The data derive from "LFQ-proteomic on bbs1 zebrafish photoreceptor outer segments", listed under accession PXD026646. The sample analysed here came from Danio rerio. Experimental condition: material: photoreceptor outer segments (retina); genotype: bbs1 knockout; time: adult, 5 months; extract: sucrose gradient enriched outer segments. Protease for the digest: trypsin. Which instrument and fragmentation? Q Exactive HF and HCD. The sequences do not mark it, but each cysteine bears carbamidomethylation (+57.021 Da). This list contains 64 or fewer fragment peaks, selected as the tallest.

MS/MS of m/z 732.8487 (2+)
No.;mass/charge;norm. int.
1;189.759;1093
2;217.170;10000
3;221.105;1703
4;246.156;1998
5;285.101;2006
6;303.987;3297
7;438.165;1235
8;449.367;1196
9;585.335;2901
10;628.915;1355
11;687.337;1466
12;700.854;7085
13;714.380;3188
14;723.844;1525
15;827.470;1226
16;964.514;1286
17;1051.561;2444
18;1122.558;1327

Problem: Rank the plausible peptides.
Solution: M[Oxidation]HESHLEPIEAR 99%

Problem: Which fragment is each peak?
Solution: 700.854 -> prec-CH4SO++, 714.380 -> y6, 585.335 -> y5, 1051.561 -> y9, 285.101 -> b2, 246.156 -> y2, 221.105 -> b2-CH4SO, 723.844 -> prec-H2O++, 964.514 -> y8, 827.470 -> y7

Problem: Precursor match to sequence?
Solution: The m/z calculates to 732.8486, so the error is +0.1 ppm.

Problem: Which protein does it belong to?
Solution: Amino acid transporter (slc1a2b, A0A8N7UZX7), residues 10 to 21.